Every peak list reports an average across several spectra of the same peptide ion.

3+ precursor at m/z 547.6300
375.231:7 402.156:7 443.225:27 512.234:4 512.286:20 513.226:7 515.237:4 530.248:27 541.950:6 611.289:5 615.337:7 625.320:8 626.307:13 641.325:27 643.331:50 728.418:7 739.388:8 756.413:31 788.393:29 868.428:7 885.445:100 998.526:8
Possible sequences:
1. KNTADILPFEHVTR, 0.99
Formula: C73H117N21O22
Order taken from the database: K1-D5, V12-R14
Peak identities: [(375.23, "y3"), (402.16, "int(NTAD)"), (443.23, "y7^2"), (512.23, "b5-H2O"), (512.29, "y4"), (513.23, "b5-NH3"), (530.25, "b5"), (541.95, "parent-NH3^3"), (615.34, "a6"), (625.32, "b6-H2O"), (626.31, "b6-NH3"), (641.33, "y5"), (643.33, "b6"), (728.42, "a7"), (739.39, "b7-NH3"), (756.41, "b7"), (788.39, "y6"), (885.45, "y7"), (998.53, "y8")]

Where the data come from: The sample was taken from Zea mays. Precursors were fragmented using CID.